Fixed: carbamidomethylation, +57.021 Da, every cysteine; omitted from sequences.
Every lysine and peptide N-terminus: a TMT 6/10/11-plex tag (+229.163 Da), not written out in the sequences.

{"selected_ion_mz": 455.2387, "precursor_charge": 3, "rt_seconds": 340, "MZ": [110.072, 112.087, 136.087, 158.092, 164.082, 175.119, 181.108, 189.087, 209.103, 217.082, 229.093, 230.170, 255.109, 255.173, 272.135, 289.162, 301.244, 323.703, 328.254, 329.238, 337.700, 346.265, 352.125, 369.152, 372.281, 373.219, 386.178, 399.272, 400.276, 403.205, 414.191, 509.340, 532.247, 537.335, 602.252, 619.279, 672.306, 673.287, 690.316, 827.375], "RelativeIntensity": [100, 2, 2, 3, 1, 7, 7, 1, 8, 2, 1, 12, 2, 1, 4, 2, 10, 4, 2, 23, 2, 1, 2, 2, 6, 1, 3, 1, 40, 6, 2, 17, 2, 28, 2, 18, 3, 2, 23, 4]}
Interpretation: VAHHASENNR [99%]
Modified residues: only the fixed ones
Elemental formula: C53[13C]4H91N20[15N]O18
Calculated mass: 1362.6955 Da
Precursor error: -0.9 ppm
Share of listed intensity explained: 95%
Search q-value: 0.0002
Taxon: Homo sapiens
Neutral mass: 1362.694 Da
Residues whose order the peaks leave open: none
Ion assignments: 110.072 = Imm-H, 112.087 = Imm-R-NH3, 158.092 = y1-NH3, 175.119 = y1, 181.108 = AH-CO internal, 189.087 = SE-CO internal, 209.103 = AH internal, 217.082 = SE internal, 229.093 = NN internal, 230.170 = whole tag, 272.135 = y2-NH3, 289.162 = y2, 301.244 = a1, 329.238 = b1, 337.700 = b4(2+), 372.281 = a2, 373.219 = b5(2+), 386.178 = y3-NH3, 400.276 = b2, 403.205 = y3, 414.191 = y7(2+), 509.340 = a3, 532.247 = y4, 537.335 = b3, 602.252 = y5-NH3, 619.279 = y5, 672.306 = y6-H2O, 673.287 = y6-NH3, 690.316 = y6, 827.375 = y7

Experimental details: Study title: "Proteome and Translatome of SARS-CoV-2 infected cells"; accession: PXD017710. Sample origin: Homo sapiens. Experimental condition: run type: fraction series; material: cells; fraction: 5. The proteins had been digested by trypsin. Instrument used: Q Exactive HF. Fragmentation used: HCD.